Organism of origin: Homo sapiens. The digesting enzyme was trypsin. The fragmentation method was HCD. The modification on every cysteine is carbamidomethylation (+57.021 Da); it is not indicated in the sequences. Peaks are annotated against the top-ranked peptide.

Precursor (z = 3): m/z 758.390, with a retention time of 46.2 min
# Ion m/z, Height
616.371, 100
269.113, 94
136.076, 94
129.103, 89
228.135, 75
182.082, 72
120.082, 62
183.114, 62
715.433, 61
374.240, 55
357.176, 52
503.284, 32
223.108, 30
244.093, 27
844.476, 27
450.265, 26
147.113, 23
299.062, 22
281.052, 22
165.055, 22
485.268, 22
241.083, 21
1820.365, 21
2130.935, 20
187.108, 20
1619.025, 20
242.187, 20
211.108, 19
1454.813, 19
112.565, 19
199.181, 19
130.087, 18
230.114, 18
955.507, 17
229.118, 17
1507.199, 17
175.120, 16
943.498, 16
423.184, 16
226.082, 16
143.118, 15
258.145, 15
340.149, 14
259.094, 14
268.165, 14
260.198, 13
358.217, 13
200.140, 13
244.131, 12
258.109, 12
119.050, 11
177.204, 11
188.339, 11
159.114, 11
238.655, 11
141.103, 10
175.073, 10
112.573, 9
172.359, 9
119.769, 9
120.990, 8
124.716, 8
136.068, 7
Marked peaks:
y5+	616.371
y1-H2O+	129.103
b2+	228.135
y6+	715.433
y3+	374.240
b3+	357.176
y4+	503.284
y7+	844.476
y1+	147.113
y4-H2O+	485.268
y2-H2O+	242.187
b2-NH3+	211.108
y1-NH3+	130.087
y8-NH3+	955.507
b3-NH3+	340.149
y2+	260.198
y6++	358.217
a2+	200.140
Sequences that fit:
* LNEELKVDEETQEVLENLK selected as M+1 (prob. 90%)
Elemental formula: C97H162N24O38 | Monoisotopic mass: 2271.1482 Da | Explained intensity: 39% | Protein match: 45 kDa calcium-binding protein (SDF4, Q9BRK5) | Measured neutral mass: 2272.148 Da (M+1 peak) | Residues whose order the peaks leave open: L1-N2, E4-Q12